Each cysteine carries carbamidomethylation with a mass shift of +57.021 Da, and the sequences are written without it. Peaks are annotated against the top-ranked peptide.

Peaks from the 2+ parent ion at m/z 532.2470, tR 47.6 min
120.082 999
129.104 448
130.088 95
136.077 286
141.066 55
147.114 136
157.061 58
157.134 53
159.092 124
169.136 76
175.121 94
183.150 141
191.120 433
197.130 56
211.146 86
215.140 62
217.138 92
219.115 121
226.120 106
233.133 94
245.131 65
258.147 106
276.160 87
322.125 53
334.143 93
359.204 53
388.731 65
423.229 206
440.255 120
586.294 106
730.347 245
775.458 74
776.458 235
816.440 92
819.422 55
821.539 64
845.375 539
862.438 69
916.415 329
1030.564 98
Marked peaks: 147.11 is y1, 276.16 is y2, 423.23 is y3, 586.29 is y4, 730.35 is y6, 845.38 is y7, 916.42 is y8, 219.12 is b2, 334.14 is b3, 129.10 is y1-18, 130.09 is y1-17, 258.15 is y2-18, 191.12 is a2, 120.08 is Imm-F, 136.08 is Imm-Y
Call: FADGSYFEK
Certainty: secure, 99%
PTMs: none
Molecular formula: C50H66N10O16
Precursor error: +12.8 ppm
Intensity explained: 66%
Backbone bonds with an ion: 7 of 8
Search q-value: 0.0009

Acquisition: Proteins were subjected to digestion with trypsin. Spectra were recorded on Orbitrap Fusion Lumos using HCD fragmentation.